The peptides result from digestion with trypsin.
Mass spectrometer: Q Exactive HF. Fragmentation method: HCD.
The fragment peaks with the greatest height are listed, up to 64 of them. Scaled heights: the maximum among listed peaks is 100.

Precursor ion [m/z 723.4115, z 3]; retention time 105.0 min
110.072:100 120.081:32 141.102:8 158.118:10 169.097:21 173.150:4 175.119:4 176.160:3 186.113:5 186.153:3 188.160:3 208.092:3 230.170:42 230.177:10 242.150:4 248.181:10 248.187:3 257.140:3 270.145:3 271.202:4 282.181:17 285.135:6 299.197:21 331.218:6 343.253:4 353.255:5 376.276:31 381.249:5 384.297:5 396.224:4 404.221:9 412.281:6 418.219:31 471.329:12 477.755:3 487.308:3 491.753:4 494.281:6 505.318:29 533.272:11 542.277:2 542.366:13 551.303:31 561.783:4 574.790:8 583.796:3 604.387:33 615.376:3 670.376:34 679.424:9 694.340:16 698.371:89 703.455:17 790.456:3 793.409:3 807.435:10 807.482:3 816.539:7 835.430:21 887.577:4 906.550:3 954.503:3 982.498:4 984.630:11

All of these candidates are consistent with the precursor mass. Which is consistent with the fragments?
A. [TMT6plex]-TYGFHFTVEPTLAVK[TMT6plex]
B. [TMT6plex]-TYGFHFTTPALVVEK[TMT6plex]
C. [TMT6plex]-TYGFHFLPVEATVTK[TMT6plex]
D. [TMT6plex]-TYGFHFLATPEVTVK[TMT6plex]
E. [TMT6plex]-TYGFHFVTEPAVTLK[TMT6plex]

B. Matched b and y fragment ions: 10 for A, 16 for B, 9 for C, 9 for D and 9 for E.

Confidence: 99%
Peak assignments: Imm-H (110.072); Imm-F (120.081); PA-CO internal (141.102); PA internal (169.097); tag ion (230.170); FH-CO internal (257.140); TPA internal (270.145); PAL internal (282.181); FH internal (285.135); b1+ (331.218); y1+ (376.276); PALV internal (381.249); b5++ (418.219); y2-H2O+ (487.308); b6++ (491.753); b2+ (494.281); y2+ (505.318); b7-H2O++ (533.272); b7++ (542.277); b3+ (551.303); b8-H2O++ (583.796); y3+ (604.387); a4+ (670.376); b4+ (698.371); y4+ (703.455); a5+ (807.435); y5+ (816.539); b5+ (835.430); y6+ (887.577); a6+ (954.503); b6+ (982.498); y7+ (984.630)